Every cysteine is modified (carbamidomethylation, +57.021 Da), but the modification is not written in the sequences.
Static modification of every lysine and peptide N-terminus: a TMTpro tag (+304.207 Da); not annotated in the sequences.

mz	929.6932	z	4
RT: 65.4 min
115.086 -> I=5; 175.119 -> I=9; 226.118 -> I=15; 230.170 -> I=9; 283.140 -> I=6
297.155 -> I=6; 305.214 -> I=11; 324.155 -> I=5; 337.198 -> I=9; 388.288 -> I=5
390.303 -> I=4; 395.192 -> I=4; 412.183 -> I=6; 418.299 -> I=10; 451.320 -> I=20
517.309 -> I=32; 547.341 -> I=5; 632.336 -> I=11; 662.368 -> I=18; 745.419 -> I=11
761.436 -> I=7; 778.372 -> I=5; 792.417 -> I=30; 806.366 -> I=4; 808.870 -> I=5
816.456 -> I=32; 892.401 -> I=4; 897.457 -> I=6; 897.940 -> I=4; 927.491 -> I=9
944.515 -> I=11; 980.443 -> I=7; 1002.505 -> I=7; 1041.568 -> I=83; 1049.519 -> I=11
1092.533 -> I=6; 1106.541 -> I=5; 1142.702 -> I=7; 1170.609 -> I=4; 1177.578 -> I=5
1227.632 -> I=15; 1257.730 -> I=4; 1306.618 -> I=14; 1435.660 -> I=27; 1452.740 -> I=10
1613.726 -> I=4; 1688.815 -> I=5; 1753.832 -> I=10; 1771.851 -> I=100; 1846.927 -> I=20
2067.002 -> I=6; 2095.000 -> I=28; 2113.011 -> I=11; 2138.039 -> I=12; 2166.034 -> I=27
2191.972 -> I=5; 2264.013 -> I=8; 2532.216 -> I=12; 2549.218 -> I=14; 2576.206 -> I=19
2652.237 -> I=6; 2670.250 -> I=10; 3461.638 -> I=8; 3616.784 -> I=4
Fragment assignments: 175.119 is y1, 226.118 is int(PQ), 283.140 is int(PQG), 297.155 is int(APQ), 305.214 is intact tag, 324.155 is int(PPE), 395.192 is int(PPEA), 412.183 is int(PQGE), 517.309 is y4, 632.336 is y5, 745.419 is y6, 792.417 is b4, 816.456 is y7, 892.401 is b22+++, 927.491 is y8-NH3, 944.515 is y8, 1041.568 is y9, 1049.519 is b7, 1092.533 is y19++, 1106.541 is b8, 1170.609 is y10, 1177.578 is b9, 1227.632 is y11, 1306.618 is b10, 1435.660 is b11, 1452.740 is y13, 1688.815 is b13, 1771.851 is b14-H3PO4, 1846.927 is y17, 2095.000 is b17-H3PO4, 2166.034 is b18-H3PO4, 2264.013 is b18
Candidates, best first: {"RDTDAGEGAEEPRT[Phospho]PPEAPQGEPQALDTLQR": "secure"}
Modifications: phosphorylation on T14; Formula: C145[13C]7H245N44[15N]2O60P; Calculated monoisotopic mass: 3714.7447 Da; Precursor mass error: -0.3 ppm; Bond coverage: 19 of 30; Organism: Mus musculus; Neutral mass: 3714.744 Da; Residues the ladder does not order: R1-D4, A5-E7, P15-A18, P19-Q20, T28-Q30

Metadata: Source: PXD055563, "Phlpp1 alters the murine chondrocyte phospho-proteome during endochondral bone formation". The sample originates from Mus musculus. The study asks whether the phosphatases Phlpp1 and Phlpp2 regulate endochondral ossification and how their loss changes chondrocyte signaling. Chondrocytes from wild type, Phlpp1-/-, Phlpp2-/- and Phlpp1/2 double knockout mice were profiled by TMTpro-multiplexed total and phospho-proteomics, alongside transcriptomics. Conditions of this sample: material: chondrocytes; extract: phosphopeptide enriched (Fe-NTA); fraction: 12. Digestion enzyme: trypsin. Acquired on Orbitrap Fusion Lumos.